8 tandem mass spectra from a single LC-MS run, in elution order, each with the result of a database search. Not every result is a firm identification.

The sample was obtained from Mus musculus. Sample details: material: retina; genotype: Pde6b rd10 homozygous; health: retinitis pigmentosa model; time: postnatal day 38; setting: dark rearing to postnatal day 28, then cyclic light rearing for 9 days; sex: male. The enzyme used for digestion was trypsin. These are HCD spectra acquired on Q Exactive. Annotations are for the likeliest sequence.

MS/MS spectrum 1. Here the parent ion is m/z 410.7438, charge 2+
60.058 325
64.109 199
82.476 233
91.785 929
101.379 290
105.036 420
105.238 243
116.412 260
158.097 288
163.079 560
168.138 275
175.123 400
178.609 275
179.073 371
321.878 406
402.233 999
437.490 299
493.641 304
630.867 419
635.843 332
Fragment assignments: no ion series assigned
Possible identities: not identified

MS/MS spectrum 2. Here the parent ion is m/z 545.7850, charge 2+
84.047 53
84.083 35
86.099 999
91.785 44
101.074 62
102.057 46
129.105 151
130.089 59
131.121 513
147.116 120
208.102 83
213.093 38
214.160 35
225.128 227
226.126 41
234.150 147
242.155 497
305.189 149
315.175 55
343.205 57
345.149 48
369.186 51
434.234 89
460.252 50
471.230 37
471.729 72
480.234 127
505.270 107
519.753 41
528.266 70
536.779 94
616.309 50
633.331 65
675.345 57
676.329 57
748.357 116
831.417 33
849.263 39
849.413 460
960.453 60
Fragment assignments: no ion series assigned
Possible identities: unassigned

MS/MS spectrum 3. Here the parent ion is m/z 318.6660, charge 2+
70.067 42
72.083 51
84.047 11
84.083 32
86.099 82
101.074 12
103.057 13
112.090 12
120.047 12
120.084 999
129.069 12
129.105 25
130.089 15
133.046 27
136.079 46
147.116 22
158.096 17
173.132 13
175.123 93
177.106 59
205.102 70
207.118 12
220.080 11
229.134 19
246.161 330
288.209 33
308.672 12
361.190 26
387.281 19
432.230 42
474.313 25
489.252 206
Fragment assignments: no ion series assigned
Possible identities: no peptide assigned

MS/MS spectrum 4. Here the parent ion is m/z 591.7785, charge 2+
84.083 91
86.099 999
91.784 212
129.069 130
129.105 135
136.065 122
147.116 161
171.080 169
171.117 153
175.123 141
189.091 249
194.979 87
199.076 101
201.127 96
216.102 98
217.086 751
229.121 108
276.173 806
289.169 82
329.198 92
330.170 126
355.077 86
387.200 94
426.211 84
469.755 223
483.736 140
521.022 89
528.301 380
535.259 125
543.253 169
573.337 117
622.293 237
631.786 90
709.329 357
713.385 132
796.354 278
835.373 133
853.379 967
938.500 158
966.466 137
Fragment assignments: no ion series assigned
Possible identities: none found

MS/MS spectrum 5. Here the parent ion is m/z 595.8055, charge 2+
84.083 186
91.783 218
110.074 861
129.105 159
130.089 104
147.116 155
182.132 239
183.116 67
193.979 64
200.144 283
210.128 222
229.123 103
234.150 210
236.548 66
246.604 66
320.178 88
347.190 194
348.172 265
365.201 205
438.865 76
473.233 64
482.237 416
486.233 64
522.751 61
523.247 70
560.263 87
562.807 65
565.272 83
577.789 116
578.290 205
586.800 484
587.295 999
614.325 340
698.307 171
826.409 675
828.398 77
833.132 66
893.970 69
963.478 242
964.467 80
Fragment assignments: no ion series assigned
Possible identities: not identified

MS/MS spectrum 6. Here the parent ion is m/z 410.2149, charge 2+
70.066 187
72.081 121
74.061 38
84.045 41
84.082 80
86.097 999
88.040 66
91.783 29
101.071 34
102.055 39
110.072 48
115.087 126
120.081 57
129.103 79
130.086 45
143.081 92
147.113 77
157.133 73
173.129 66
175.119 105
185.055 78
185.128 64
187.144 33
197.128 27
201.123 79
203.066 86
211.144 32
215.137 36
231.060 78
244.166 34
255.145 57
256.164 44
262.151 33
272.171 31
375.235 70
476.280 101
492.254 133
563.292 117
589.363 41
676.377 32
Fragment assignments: y1+ +R 175.119, y2+ +S 262.151, y3+ +L 375.235, y4+ +T 476.280, y5+ +L 589.363, b2+ +DD 231.060, a1+ 88.040, a2+ 203.066, internal LS-CO 173.129, internal LT-CO 187.144, internal LT-H2O 197.128, internal LS 201.123, internal LT 215.137, immonium T 74.061, immonium L/I 86.097
Possible identities:
1. DDLTLSR (85%)

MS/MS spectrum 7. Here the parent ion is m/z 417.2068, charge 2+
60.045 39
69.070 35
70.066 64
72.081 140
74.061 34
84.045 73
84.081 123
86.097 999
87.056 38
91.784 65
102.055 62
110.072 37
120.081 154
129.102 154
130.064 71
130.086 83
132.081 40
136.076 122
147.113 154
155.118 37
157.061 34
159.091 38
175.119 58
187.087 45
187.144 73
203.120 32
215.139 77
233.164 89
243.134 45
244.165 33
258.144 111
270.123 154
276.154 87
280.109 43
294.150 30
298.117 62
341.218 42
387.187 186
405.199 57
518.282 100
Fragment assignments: no ion series assigned
Possible identities: no peptide assigned

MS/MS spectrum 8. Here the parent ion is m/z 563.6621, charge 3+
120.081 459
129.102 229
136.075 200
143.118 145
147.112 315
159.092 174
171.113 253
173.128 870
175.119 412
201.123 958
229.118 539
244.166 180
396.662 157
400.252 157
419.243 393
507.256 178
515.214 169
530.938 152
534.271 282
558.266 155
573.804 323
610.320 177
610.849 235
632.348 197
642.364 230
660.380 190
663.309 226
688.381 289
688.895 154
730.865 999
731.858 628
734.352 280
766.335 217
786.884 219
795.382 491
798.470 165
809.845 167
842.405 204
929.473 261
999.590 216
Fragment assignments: no ion series assigned
Possible identities: no confident match